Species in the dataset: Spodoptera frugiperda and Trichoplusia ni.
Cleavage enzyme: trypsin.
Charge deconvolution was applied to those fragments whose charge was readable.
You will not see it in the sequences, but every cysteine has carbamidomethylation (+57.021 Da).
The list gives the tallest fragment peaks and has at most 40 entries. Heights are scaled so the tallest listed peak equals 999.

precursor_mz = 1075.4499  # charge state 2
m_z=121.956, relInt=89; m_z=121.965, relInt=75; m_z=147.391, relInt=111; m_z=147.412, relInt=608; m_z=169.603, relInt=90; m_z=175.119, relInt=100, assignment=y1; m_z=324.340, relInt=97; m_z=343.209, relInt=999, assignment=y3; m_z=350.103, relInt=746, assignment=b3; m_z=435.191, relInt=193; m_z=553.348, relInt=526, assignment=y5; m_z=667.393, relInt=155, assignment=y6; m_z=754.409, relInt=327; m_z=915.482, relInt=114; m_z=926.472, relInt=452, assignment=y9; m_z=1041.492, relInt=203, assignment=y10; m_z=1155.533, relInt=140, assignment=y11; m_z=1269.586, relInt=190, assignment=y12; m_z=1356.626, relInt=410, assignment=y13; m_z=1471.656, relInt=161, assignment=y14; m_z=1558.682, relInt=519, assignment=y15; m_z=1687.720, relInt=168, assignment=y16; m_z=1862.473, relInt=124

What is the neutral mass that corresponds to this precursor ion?
Neutral mass = 2 × (m/z − 1.00728) = 2148.885 Da.

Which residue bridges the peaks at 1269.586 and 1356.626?
The separation is 87.040, consistent with serine (S) at residue mass 87.032.

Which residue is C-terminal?
Arginine, R.

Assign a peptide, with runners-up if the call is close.
SM(ox)DLESDSNNN(deam)GDSNPLPAR [0.99]

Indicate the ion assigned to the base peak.
The peak at m/z 343.209 is the ion y3, which here means the last 3 residues (PAR), charge 1+.

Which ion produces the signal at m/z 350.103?
The ion b3 gives the peak at m/z 350.103; it corresponds to the first 3 residues (SMD), charge 1+.

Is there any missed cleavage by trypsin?
There are none.

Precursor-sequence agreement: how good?
Theoretical m/z = 1075.4506, thus error = -0.6 ppm.